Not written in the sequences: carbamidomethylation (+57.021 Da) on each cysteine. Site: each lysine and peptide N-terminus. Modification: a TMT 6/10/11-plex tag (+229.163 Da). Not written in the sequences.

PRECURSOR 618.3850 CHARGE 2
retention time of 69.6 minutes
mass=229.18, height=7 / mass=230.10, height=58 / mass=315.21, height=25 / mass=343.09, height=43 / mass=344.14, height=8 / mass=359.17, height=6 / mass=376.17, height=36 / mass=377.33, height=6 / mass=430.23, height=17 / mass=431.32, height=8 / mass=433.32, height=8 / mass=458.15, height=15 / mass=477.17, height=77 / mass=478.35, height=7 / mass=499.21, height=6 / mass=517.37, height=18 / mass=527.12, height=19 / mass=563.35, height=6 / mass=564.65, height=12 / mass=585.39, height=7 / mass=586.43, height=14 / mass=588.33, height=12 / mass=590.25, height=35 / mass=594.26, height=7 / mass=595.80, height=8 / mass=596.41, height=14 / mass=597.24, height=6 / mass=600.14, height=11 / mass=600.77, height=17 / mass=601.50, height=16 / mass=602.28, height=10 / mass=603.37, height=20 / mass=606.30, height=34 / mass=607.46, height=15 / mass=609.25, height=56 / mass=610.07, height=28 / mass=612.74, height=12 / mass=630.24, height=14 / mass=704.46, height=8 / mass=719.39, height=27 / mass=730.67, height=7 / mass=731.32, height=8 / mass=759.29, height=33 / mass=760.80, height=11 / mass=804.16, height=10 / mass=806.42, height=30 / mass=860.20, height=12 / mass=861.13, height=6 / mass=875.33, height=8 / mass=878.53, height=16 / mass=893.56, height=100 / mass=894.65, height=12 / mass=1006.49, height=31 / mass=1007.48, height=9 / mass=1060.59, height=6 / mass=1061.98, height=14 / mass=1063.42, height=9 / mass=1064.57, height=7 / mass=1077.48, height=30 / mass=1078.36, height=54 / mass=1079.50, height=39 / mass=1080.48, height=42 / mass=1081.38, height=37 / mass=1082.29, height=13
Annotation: y1 +K = 376.17, y2 +T = 477.17, y3 +E = 606.30, y4 +L = 719.39, y5 +S = 806.42, y6 +S = 893.56, b1 +I = 343.09, b2 +S = 430.23, b3 +S = 517.37, b4 +L = 630.24, b5 +E = 759.29, y1-NH3 = 359.17, y3-H2O = 588.33, y6-H2O = 875.33, b3-H2O = 499.21, a1 = 315.21, a5 = 731.32, parent-H2O 2+ = 609.25, y1 13C = 377.33, y2 13C = 478.35, y3 13C = 607.46, y6 13C = 894.65
Putative peptide: ISSLETK
Probability: 98%
Other possibilities: none
Modifications: only the fixed ones
Mass error: +1.3 ppm
Intensity explained: 46%
Cleavages seen: 6 of 6
Source protein: Coiled-coil domain-containing protein 91 (Ccdc91, Q9D8L5)
Position in protein: 139-145
Protein's organism: Mus musculus
Order taken from the database: none

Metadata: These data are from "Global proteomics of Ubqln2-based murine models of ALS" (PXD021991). Species in the dataset: Homo sapiens and Mus musculus. Conditions of this sample: material: hippocampus; tmt channels: Ubqln2 knockout and wild type littermates mixed; method: TMT10-plex SPS-MS3, Orbitrap Fusion; fraction: 10. The enzyme used for digestion was trypsin. Precursors were fragmented using CID. Fragment m/z values are accurate only to about 0.5.